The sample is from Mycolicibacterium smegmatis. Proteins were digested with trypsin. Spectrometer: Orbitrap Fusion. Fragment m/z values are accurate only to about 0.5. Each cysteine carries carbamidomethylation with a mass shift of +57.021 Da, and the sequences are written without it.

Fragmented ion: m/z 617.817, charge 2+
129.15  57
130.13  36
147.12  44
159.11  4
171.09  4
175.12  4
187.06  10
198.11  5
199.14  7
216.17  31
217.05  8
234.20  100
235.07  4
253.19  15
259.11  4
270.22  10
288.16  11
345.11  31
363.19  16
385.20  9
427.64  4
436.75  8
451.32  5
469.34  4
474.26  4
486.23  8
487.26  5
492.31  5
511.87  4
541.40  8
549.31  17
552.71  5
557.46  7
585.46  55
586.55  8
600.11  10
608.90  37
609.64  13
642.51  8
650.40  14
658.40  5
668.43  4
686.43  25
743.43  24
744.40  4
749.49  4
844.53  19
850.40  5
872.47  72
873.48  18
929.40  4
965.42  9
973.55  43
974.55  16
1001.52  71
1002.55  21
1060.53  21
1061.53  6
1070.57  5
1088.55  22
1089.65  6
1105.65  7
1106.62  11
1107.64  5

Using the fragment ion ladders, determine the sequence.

Precursor (2+) at m/z 617.817: neutral mass 1233.619 Da.

y-ion ladder, read starting at the C-terminus, from H2O plus a proton (19.018):
y1 147.12: +128.10 = K/Q
y2 234.20: +87.08 = S
y3 363.19: +128.99 = E
y4 492.31: +129.12 = E
y5 549.31: +57.00 = G
y6 650.40: +101.09 = T
y7 749.49: +99.09 = V
y8 850.40: +100.91 = T
y9 965.42: +115.02 = D
From the end of the y ladder to the whole peptide (MH+): 269.21 = a gap that may be L/I + R (this step gives no order)

Stepping through the b ions from the N-terminus, beginning from a proton (1.007):
b2 270.22: +269.21 = a gap that may be L/I + R (this step gives no order)
b3 385.20: +114.98 = D
b4 486.23: +101.03 = T
b5 585.46: +99.23 = V
b6 686.43: +100.97 = T
b7 743.43: +57.00 = G
b8 872.47: +129.04 = E
b9 1001.52: +129.05 = E
b10 1088.55: +87.03 = S
What remains between the final b ion and the whole peptide (MH+, less water)? 128.07 = K/Q

Combined: [gap 269.21]DTVTGEES(K/Q). These steps give only the mass of each gap.

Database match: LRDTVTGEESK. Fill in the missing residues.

269.21 Da is LR, whose residues add up to 269.185.
Calculated mass 1233.620 Da; observed 1233.619 Da.

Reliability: 99%
What each peak is:
147.12 y1
234.20 y2
363.19 y3
492.31 y4
549.31 y5
650.40 y6
749.49 y7
850.40 y8
965.42 y9
270.22 b2
385.20 b3
486.23 b4
585.46 b5
686.43 b6
743.43 b7
872.47 b8
436.75 b8++
1001.52 b9
1088.55 b10
129.15 y1-H2O
216.17 y2-H2O
253.19 b2-NH3
469.34 b4-NH3
668.43 b6-H2O
1070.57 b10-H2O
557.46 a5
658.40 a6
844.53 a8
1060.53 a10
608.90 precursor-H2O++
586.55 b5 iso1
744.40 b7 iso1
873.48 b8 iso1
1002.55 b9 iso1
1089.65 b10 iso1